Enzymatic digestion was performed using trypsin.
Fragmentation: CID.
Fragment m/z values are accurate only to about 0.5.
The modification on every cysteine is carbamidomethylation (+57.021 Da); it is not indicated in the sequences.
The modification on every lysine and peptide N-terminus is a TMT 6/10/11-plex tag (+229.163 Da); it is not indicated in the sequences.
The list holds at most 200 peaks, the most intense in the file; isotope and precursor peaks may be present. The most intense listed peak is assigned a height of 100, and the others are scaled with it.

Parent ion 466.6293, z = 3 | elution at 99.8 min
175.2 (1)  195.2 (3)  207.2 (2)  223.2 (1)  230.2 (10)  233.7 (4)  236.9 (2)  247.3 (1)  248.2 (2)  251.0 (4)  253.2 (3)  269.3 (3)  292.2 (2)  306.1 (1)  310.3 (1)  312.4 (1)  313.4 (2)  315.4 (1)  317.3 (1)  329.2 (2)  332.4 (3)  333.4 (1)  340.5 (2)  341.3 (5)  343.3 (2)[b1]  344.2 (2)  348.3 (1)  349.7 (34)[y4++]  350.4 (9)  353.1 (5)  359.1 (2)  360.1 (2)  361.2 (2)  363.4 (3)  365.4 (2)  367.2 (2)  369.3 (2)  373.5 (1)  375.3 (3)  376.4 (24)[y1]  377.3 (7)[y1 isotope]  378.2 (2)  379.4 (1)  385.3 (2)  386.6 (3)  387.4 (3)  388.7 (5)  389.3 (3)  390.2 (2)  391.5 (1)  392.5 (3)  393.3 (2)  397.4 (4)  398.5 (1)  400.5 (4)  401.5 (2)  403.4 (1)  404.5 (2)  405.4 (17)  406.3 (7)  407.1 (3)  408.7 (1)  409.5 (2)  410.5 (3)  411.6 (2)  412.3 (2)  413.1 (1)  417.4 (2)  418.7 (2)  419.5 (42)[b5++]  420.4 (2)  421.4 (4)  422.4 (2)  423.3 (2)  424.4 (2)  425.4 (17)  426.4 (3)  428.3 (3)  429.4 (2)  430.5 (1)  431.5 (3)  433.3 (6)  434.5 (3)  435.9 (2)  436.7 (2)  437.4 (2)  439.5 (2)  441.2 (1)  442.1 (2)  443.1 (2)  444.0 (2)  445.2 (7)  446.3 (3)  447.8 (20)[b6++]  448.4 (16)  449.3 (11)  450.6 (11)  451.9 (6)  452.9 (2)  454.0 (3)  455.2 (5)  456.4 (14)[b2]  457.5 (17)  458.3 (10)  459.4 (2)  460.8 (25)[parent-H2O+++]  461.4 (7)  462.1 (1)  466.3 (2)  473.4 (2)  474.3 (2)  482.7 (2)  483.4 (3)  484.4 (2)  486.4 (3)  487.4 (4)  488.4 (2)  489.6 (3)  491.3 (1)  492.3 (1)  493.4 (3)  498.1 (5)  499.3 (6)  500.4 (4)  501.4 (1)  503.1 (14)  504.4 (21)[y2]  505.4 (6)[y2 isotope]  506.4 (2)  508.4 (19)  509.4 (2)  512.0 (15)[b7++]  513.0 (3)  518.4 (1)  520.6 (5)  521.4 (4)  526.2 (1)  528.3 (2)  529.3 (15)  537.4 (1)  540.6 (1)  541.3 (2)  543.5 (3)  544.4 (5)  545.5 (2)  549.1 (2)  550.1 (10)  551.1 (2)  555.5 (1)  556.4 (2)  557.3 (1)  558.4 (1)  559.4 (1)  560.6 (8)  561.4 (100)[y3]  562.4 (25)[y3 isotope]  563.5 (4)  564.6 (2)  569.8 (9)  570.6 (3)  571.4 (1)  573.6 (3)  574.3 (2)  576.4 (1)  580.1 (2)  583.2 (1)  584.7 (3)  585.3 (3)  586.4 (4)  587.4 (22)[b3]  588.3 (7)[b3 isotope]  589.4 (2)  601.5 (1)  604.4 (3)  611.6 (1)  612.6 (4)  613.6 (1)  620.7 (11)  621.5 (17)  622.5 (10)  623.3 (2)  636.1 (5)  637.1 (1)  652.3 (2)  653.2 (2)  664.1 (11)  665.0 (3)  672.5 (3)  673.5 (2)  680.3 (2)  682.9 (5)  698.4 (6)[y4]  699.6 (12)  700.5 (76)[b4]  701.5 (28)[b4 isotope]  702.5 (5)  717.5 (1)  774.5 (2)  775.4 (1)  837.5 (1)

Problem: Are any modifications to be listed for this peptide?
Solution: No, none.

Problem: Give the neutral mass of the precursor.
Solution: By the relation M = (m/z − 1.00728) × 3, M is 1396.866 Da.

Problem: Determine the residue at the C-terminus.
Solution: The residue is lysine (K).

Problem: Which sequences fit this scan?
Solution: LLMLHGQK
Match probability: 99%
Other possibilities: -